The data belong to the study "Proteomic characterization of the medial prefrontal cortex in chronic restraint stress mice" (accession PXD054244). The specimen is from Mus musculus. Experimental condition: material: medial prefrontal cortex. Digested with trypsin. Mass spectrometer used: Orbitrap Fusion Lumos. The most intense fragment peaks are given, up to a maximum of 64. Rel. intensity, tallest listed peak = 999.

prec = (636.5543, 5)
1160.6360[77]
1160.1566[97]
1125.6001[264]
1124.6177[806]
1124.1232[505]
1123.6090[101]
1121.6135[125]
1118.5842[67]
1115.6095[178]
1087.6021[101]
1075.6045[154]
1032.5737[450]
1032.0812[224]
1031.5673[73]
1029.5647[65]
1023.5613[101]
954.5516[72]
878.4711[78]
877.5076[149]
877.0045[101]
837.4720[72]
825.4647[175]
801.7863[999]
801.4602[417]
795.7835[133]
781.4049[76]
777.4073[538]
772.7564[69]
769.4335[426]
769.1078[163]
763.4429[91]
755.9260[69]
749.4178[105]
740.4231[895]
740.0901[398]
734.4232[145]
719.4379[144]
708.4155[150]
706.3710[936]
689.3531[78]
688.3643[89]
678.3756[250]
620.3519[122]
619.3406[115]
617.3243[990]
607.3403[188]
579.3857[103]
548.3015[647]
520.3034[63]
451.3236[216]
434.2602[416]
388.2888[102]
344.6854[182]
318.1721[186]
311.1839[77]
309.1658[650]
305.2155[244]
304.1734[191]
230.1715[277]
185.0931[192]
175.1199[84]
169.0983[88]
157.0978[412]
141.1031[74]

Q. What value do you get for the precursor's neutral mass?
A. The m/z less the proton mass (1.00728), all multiplied by 5, is 3177.735 Da.

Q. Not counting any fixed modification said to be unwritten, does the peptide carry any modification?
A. Yes, it has a TMTpro tag on the N-terminus, a TMTpro tag on K18 and a TMTpro tag on K22.

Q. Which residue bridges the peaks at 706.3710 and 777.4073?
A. The residue mass of alanine (A) is 71.0371, which matches the gap of 71.0363.

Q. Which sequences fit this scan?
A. [+304.2071]-ENSAAPSPGRPQSASPAK[+304.2071]EEQK[+304.2071], probability 0.99

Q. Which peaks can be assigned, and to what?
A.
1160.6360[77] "n/a"
1160.1566[97] "n/a"
1125.6001[264] "n/a"
1124.6177[806] "n/a"
1124.1232[505] "n/a"
1123.6090[101] "n/a"
1121.6135[125] "n/a"
1118.5842[67] "n/a"
1115.6095[178] "n/a"
1087.6021[101] "n/a"
1075.6045[154] "n/a"
1032.5737[450] "y13^2"
1032.0812[224] "n/a"
1031.5673[73] "n/a"
1029.5647[65] "n/a"
1023.5613[101] "n/a"
954.5516[72] "y12^2"
878.4711[78] "n/a"
877.5076[149] "n/a"
877.0045[101] "n/a"
837.4720[72] "y4"
825.4647[175] "n/a"
801.7863[999] "n/a"
801.4602[417] "y17^3"
795.7835[133] "n/a"
781.4049[76] "n/a"
777.4073[538] "b5"
772.7564[69] "n/a"
769.4335[426] "n/a"
769.1078[163] "y16^3"
763.4429[91] "n/a"
755.9260[69] "n/a"
749.4178[105] "a5"
740.4231[895] "y15^3 13C"
740.0901[398] "y15^3"
734.4232[145] "n/a"
719.4379[144] "y7^2"
708.4155[150] "y3"
706.3710[936] "b4"
689.3531[78] "b4-NH3"
688.3643[89] "b4-H2O"
678.3756[250] "a4"
620.3519[122] "n/a"
619.3406[115] "n/a"
617.3243[990] "b3-H2O"
607.3403[188] "a3"
579.3857[103] "y2"
548.3015[647] "b2"
520.3034[63] "a2"
451.3236[216] "y1"
434.2602[416] "b1"
388.2888[102] "n/a"
344.6854[182] "n/a"
318.1721[186] "n/a"
311.1839[77] "internal PGR"
309.1658[650] "n/a"
305.2155[244] "whole tag"
304.1734[191] "n/a"
230.1715[277] "n/a"
185.0931[192] "n/a"
175.1199[84] "n/a"
169.0983[88] "n/a"
157.0978[412] "n/a"
141.1031[74] "n/a"